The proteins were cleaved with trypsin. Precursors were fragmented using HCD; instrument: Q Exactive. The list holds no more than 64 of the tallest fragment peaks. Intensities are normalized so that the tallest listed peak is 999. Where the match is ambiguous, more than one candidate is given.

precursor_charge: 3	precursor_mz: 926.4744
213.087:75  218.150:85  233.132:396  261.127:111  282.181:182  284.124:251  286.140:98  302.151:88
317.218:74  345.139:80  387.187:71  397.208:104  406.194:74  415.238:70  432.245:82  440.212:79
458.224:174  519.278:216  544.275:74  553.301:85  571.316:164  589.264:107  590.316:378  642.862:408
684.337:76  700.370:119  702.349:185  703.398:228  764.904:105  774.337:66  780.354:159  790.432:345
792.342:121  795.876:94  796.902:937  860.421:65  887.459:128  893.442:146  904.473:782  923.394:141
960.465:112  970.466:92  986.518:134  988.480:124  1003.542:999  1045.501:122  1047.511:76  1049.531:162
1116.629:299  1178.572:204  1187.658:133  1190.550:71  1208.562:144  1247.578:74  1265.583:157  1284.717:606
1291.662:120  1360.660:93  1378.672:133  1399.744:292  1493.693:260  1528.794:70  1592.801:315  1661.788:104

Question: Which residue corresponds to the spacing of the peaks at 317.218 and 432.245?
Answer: Between the peaks lies a gap of 115.027, matching aspartate (D), for which the residue mass is 115.027.

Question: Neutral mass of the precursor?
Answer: Applying (m/z − 1.00728) × 3 yields 2776.401 Da.

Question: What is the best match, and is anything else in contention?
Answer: LSGEALMGTQGYGIDPAIVNSIASDVAK 0.99

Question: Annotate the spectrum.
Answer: 213.087 -> int DP | 218.150 -> y_2 | 282.181 -> int PAI | 284.124 -> int DPA | 286.140 -> int GID | 302.151 -> int LMG | 317.218 -> y_3 | 345.139 -> int SGEA | 387.187 -> b_4 | 397.208 -> int IDPA | 432.245 -> y_4 | 440.212 -> b_5-H2O | 458.224 -> b_5 | 519.278 -> y_5 | 553.301 -> b_6-H2O | 590.316 -> y_6 | 642.862 -> y_13^2 | 684.337 -> b_7-H2O | 700.370 -> y_14^2 | 702.349 -> b_7 | 703.398 -> y_7 | 790.432 -> y_8 | 860.421 -> b_9 | 904.473 -> y_9 | 970.466 -> b_10-H2O | 986.518 -> y_10-NH3 | 988.480 -> b_10 | 1003.542 -> y_10 | 1045.501 -> b_11 | 1116.629 -> y_11 | 1187.658 -> y_12 | 1190.550 -> b_12-H2O | 1208.562 -> b_12 | 1247.578 -> b_13-H2O | 1265.583 -> b_13 | 1284.717 -> y_13 | 1360.660 -> b_14-H2O | 1378.672 -> b_14 | 1399.744 -> y_14 | 1493.693 -> b_15 | 1661.788 -> b_17
Another precursor seems to contribute: M[+15.9949]IPGFIEGVIGM[+15.9949]AVGDSK, charge 2, m/z 926.96; its peaks: 261.127 -> b_2 | 406.194 -> y_4 | 780.354 -> y_8 | 893.442 -> y_9 | 1049.531 -> y_11 | 1178.572 -> y_12 | 1291.662 -> y_13 | 1592.801 -> y_16